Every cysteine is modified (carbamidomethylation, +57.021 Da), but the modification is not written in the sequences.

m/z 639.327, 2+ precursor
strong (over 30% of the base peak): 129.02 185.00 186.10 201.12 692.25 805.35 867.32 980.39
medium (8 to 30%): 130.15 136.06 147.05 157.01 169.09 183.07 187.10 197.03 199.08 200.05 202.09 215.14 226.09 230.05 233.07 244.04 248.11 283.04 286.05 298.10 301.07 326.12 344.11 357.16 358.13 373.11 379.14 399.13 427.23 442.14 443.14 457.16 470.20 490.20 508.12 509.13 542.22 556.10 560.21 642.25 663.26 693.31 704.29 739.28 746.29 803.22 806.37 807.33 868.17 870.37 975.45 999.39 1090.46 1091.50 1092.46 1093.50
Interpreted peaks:
y1-H2O: 129.02
b2-H2O: 197.03
y2: 244.04
b3-H2O: 326.12
y1: 147.05
b2: 215.14
b4-H2O: 457.16
y2-H2O: 226.09
y3: 357.16
y6: 746.29
b3: 344.11
Match: LTEMGLM(+15.99)ELPK
Assignment confidence: 0.90
Alternatives: none
Modifications: oxidation on M7; Matched intensity: 20%; From protein: Putative sensor protein (Tery_4298, Q10WT1); Stretches of unproven order: L1-T2, M4-G5, L6-E8

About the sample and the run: Sample origin: Trichodesmium erythraeum IMS101. The proteins underwent trypsin digestion. The instrument used was Orbitrap Fusion. The fragment scans are low resolution (about ±0.5 m/z).